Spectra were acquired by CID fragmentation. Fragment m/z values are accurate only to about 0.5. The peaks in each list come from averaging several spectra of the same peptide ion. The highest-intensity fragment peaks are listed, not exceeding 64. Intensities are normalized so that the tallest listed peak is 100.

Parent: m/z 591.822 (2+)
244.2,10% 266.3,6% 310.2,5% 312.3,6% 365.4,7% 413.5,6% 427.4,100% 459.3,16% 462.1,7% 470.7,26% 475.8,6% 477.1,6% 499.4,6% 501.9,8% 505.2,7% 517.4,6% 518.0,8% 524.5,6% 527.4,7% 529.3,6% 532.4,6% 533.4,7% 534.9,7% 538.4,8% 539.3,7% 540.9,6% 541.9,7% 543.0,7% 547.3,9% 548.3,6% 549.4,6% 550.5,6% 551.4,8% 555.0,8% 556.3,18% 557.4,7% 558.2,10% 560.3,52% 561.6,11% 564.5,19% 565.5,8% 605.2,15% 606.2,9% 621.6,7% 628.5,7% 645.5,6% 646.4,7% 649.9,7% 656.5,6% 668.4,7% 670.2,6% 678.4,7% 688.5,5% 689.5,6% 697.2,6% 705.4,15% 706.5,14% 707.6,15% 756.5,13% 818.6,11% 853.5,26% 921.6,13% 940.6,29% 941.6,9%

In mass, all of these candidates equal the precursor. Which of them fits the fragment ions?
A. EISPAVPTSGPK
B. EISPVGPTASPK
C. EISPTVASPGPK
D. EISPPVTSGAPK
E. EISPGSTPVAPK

D (EISPPVTSGAPK). b and y ions with a match: 7 for A, 7 for B, 8 for C, 10 for D and 7 for E.

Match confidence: 99%
Identified fragments:
- 244.2: y2
- 427.4: y9++ or b4
- 459.3: y5
- 470.7: y10++
- 560.3: y6
- 756.5: y8
- 853.5: y9
- 921.6: b10-H2O
- 940.6: y10
- 941.6: y10 iso1